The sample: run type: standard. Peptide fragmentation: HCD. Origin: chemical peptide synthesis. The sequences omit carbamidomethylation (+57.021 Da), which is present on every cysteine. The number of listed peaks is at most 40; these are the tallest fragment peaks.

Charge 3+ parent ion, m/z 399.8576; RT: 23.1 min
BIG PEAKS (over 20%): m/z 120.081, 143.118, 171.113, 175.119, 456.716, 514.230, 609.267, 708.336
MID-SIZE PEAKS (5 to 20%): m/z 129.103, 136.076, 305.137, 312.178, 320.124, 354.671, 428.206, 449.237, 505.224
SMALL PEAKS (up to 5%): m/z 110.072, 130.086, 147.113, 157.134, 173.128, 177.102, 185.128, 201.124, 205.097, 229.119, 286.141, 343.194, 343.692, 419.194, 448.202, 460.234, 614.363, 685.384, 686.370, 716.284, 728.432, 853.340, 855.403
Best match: GLDGFVCHHR
Confidence: very strong
Elemental formula: C51H76N18O14S | Backbone bonds with an ion: 8 of 9 | Measured neutral mass: 1196.551 Da | Residues the ladder does not order: G1-L2
Fragment annotation: 175.119: y1 | 312.178: y2 | 449.237: y3 | 609.267: y4 | 305.137: y4²⁺ | 708.336: y5 | 354.671: y5²⁺ | 855.403: y6 | 428.206: y6²⁺ | 456.716: y7²⁺ | 514.230: y8²⁺ | 171.113: b2 | 286.141: b3 | 448.202: y7-NH3²⁺ | 505.224: y8-H2O²⁺ | 143.118: a2 | 177.102: int GF-CO | 201.124: int LD-CO | 205.097: int GF | 229.119: int LD | 320.124: int DGF | 419.194: int DGFV | 110.072: immonium H | 120.081: immonium F